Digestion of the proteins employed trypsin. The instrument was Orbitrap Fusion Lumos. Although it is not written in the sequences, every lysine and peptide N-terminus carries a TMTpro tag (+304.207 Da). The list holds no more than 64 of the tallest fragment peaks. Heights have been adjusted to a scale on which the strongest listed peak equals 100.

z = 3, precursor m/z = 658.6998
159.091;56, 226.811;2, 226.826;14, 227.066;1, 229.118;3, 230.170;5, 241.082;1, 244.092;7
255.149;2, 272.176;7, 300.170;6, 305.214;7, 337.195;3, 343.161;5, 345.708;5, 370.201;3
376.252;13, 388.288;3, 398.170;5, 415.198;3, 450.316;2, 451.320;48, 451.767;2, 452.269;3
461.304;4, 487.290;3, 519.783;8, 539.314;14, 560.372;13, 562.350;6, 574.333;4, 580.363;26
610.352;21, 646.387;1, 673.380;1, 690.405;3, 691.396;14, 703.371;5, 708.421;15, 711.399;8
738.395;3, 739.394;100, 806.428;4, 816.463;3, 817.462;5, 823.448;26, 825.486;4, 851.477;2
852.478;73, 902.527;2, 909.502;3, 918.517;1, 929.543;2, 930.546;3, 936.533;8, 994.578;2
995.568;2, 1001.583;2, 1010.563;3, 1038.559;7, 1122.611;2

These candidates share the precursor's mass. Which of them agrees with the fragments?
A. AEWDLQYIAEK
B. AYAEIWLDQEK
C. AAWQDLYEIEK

Candidate B. Ion types: b and y; matched: 3 for A, 12 for B and 3 for C.

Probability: 0.99
Marked peaks: 159.091 -> immonium W, 229.118 -> int LD, 244.092 -> int DQ, 272.176 -> int IW-CO, 300.170 -> int IW, 305.214 -> cleaved tag, 345.708 -> y3-H2O++, 376.252 -> b1, 415.198 -> int WLD, 451.320 -> y1, 539.314 -> b2, 562.350 -> y2-H2O, 580.363 -> y2, 610.352 -> b3, 690.405 -> y3-H2O, 691.396 -> y3-NH3, 708.421 -> y3, 711.399 -> a4, 739.394 -> b4, 806.428 -> y4-NH3, 823.448 -> y4, 852.478 -> b5, 918.517 -> y5-H2O, 936.533 -> y5, 1010.563 -> a6, 1038.559 -> b6, 1122.611 -> y6
Another precursor seems to contribute: GVVVQDAALLESGAAIR, charge 3, m/z 658.38; its peaks: 461.304 -> b2, 560.372 -> b3, 574.333 -> y6, 703.371 -> y7, 816.463 -> y8, 902.527 -> b6, 929.543 -> y9